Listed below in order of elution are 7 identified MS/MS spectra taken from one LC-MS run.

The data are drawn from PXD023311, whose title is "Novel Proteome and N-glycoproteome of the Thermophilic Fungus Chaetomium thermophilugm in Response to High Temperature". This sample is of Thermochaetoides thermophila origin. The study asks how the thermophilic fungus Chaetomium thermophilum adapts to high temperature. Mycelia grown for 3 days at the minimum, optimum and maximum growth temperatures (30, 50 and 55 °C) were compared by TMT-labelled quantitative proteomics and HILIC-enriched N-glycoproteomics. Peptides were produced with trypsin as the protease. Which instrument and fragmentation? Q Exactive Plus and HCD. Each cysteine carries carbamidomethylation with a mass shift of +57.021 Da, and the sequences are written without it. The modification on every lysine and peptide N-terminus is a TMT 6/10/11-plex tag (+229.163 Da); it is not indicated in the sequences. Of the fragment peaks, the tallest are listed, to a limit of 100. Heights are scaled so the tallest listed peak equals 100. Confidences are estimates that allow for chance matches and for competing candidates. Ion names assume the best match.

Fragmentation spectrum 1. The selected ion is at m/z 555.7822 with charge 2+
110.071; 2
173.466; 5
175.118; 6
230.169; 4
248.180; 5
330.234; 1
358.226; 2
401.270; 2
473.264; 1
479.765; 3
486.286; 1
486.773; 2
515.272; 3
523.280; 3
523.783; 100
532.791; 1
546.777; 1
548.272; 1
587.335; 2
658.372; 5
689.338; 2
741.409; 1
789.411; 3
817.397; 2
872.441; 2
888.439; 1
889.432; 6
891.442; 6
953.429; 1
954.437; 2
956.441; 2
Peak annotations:
precursor-CH4SO++ 523.783
y1 175.118
b4 658.372
whole tag 230.169
b5 789.411
b1 358.226
y6-CH4SO 689.338
b3 587.335
b2 486.286
precursor-H2O++ 546.777
a1 330.234
Candidate sequences: {"QQTAMM(+15.99)R": "85%", "QQTAM(+15.99)MR": "5%"}
The peaks do not settle the modification site.

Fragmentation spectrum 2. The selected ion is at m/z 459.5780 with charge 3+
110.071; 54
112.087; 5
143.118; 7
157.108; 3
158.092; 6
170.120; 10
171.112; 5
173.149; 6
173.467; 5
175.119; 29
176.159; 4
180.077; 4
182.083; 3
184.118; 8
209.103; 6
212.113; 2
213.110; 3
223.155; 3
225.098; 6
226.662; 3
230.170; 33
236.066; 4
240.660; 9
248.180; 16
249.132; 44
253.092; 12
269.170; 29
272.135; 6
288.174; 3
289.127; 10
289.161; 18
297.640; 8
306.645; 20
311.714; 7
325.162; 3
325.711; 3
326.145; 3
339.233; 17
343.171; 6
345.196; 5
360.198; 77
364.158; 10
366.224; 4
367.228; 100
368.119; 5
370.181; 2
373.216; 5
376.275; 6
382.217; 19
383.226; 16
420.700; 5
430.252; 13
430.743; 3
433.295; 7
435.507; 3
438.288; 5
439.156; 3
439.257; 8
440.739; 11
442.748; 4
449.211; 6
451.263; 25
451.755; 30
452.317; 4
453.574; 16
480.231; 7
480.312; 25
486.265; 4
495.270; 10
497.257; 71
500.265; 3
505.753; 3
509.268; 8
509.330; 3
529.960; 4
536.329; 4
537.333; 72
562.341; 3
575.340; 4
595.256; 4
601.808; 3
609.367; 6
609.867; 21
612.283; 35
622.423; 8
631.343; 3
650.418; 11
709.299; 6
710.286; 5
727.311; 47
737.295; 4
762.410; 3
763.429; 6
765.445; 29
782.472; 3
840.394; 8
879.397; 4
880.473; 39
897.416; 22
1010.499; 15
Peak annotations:
b1 367.228
y3 360.198
b3 537.333
y4 497.257
imm(H) 110.071
y6 727.311
y4++ 249.132
b6 880.473
y5 612.283
whole tag 230.170
y1 175.119
b5 765.445
b3++ 269.170
b2 480.312
y8 897.416
y5++ 306.645
y2 289.161
a1 339.233
precursor-H2O+++ 453.574
b5++ 383.226
y9 1010.499
internal DH 253.092
b4 650.418
b6++ 440.739
y6++ 364.158
b2++ 240.660
b7++ 509.268
y5-H2O++ 297.640
y7 840.394
a4 622.423
b1++ 184.118
internal LG-CO 143.118
y4-NH3 480.231
y2-NH3 272.135
internal DH-CO 225.098
y8++ 449.211
internal HA 209.103
y3-NH3 343.171
y6-H2O 709.299
y1-NH3 158.092
imm(R-NH3) 112.087
internal DDH 368.119
y7++ 420.700
y6-NH3 710.286
internal LG 171.112
a2 452.317
y8-H2O 879.397
y5-NH3 595.256
internal DDHA 439.156
b7-H2O++ 500.265
b4++ 325.711
y1-H2O 157.108
b9++ 601.808
y9++ 505.753
Candidate sequences: {"HLGLDDHANR": "99%"}

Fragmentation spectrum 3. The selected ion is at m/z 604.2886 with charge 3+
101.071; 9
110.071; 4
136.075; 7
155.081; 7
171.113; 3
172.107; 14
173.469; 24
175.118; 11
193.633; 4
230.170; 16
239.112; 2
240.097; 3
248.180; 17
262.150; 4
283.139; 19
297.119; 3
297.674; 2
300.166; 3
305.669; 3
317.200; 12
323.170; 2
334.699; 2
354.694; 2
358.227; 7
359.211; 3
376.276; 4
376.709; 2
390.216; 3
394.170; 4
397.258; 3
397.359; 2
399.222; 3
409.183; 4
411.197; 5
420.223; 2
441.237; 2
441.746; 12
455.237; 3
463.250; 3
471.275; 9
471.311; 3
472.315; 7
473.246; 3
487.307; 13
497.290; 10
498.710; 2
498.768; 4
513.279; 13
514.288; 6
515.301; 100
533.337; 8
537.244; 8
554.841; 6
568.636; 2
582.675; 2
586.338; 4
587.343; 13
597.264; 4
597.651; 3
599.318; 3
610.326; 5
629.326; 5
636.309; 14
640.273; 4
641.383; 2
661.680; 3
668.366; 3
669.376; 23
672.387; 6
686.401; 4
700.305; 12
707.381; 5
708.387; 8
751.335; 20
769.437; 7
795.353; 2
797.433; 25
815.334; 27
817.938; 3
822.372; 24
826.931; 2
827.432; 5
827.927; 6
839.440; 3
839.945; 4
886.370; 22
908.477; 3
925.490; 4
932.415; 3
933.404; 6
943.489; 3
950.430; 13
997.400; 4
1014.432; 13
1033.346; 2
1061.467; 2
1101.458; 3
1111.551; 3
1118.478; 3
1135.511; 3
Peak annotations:
b3 515.301
y6 815.334
b6 797.433
y7-CH4SO 822.372
b5 669.376
y7 886.370
y6-CH4SO 751.335
internal PGQ 283.139
whole tag 230.170
y5-CH4SO 636.309
y8-CH4SO 950.430
a3 487.307
y8 1014.432
y5 700.305
b1 317.200
y1 175.118
b3-H2O 497.290
imm(Q) 101.071
y4 537.244
internal PG 155.081
a6 769.437
imm(Y) 136.075
internal PGQQ 411.197
y3 409.183
y2 262.150
y11-NH3++ 640.273
internal PGQQAD 597.264
b7 925.490
y8-NH3 997.400
y4-CH4SO 473.246
b9 1111.551
y10-CH4SO 1135.511
a5 641.383
y8-H2O++ 498.710
Candidate sequences: {"SPTPGQQADYQM(+15.99)SR": "99%"}

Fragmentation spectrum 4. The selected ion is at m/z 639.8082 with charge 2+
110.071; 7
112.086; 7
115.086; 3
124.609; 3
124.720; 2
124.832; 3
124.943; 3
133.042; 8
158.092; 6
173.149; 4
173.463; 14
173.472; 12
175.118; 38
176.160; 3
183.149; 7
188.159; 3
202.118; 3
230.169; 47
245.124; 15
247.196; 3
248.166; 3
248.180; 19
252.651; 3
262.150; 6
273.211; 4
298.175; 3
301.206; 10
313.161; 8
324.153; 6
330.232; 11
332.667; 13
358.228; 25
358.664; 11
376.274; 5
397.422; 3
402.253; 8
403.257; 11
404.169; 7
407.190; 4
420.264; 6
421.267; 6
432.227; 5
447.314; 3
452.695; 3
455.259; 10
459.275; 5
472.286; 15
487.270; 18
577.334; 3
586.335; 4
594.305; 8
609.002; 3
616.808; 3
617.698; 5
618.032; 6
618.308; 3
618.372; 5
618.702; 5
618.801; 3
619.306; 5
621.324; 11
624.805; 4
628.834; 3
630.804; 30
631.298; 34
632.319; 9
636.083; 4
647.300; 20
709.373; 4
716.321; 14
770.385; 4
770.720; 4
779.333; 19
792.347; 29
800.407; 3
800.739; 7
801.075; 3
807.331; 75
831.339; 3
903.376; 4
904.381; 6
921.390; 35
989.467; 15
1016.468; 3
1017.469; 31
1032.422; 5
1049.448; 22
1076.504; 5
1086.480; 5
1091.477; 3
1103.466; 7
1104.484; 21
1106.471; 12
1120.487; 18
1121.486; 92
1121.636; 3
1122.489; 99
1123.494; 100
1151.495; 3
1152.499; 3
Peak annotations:
b4 807.331
whole tag 230.169
y1 175.118
y7 921.390
precursor-NH3++ 631.298
b6 1017.469
precursor-H2O++ 630.804
y6 792.347
b1 358.228
b3 647.300
a4 779.333
b2 487.270
y4 472.286
y2-NH3 245.124
a6 989.467
a1 330.232
y4-NH3 455.259
y5 632.319
imm(C(cam)) 133.042
imm(R-NH3) 112.086
y1-NH3 158.092
y2 262.150
b5 904.381
a3 619.306
a2 459.275
b7-H2O 1086.480
y7-H2O 903.376
internal PLS 298.175
Candidate sequences: {"QECCPLSR": "99%"}

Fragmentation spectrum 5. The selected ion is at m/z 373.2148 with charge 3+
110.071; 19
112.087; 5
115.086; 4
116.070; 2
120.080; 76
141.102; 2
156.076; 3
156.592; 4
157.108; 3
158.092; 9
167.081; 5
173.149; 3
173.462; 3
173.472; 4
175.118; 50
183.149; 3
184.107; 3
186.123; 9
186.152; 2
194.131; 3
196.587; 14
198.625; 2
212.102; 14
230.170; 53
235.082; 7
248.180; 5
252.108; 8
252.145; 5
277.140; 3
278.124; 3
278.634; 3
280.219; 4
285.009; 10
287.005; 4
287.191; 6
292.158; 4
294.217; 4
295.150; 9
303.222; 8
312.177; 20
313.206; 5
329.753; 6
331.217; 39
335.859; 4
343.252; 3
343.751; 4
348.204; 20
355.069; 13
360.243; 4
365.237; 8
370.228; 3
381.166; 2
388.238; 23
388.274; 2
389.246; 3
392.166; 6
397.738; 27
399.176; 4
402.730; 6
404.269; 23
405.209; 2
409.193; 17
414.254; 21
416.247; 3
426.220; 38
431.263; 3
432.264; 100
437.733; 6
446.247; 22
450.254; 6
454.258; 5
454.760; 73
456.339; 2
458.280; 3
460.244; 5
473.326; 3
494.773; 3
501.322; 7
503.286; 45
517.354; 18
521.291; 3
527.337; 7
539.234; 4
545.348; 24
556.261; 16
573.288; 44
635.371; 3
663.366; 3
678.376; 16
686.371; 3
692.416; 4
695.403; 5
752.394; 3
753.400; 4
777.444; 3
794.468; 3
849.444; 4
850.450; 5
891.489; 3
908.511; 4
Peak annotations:
b2 432.264
imm(F) 120.080
whole tag 230.170
y1 175.118
y4 573.288
b1 331.217
y3 426.220
b3 545.348
a2 404.269
b2-H2O 414.254
y2 312.177
imm(H) 110.071
a3 517.354
y3-NH3 409.193
y4-NH3 556.261
y1-NH3 158.092
y2-NH3 295.150
a1 303.222
internal NH 252.108
b3-H2O 527.337
imm(R-NH3) 112.087
y2++ 156.592
b4 692.416
internal FNH 399.176
y5 686.371
y4-NH3++ 278.634
y1-H2O 157.108
Candidate sequences: {"TTIFNHR": "99%"}

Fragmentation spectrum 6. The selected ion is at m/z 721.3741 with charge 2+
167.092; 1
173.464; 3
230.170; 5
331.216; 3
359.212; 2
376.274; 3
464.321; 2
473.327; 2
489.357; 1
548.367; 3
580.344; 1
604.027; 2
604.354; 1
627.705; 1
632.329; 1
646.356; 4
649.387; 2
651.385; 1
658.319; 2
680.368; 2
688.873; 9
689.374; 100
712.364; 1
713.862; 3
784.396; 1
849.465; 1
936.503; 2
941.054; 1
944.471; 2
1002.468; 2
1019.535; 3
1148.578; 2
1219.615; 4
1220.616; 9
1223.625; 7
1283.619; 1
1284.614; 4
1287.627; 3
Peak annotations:
precursor-CH4SO++ 689.374
whole tag 230.170
y1 376.274
a1 331.216
y7-CH4SO 1019.535
b1 359.212
y6 936.503
b4-CH4SO 658.319
y3 649.387
b7-CH4SO 1002.468
y5 849.465
precursor-H2O++ 712.364
y2 489.357
Candidate sequences: {"EM(+15.99)SEACLK": "90%"}

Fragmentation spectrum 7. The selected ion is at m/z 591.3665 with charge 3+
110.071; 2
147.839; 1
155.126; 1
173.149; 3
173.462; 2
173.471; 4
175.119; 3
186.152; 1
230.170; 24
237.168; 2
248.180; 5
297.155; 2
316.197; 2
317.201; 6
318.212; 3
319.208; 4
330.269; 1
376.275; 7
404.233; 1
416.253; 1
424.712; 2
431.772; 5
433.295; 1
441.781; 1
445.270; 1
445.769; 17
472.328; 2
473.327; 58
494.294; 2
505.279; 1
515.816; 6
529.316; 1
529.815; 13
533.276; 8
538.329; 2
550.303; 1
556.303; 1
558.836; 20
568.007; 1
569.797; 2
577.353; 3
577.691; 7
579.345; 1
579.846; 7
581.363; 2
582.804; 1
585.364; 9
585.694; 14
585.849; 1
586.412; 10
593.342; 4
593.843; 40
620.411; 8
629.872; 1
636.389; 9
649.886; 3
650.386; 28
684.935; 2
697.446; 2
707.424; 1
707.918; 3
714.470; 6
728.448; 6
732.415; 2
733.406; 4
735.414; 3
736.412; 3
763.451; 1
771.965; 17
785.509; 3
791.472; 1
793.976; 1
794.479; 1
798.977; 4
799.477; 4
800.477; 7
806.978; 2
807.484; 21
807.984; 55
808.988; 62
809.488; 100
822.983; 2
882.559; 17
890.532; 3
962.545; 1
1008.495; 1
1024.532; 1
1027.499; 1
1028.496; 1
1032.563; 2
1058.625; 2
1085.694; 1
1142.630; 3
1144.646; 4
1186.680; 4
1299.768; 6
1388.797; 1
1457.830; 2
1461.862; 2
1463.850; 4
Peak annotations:
y2 473.327
b7++ 593.843
b8++ 650.386
whole tag 230.170
y6 882.559
b4++ 445.769
precursor-NH3+++ 585.694
b6++ 529.815
y3 586.412
precursor-H2O+++ 585.364
y7++ 620.411
b3 533.276
y1 376.275
y9++ 728.448
b8 1299.768
y4 714.470
b1 317.201
b7 1186.680
b4 890.532
y5 785.509
y8++ 684.935
internal PAQ 297.155
b5++ 494.294
y4-NH3 697.446
b6 1058.625
y2++ 237.168
b2 404.233
a3 505.279
y6++ 441.781
Candidate sequences: {"SSEKPAQLPK": "99%"}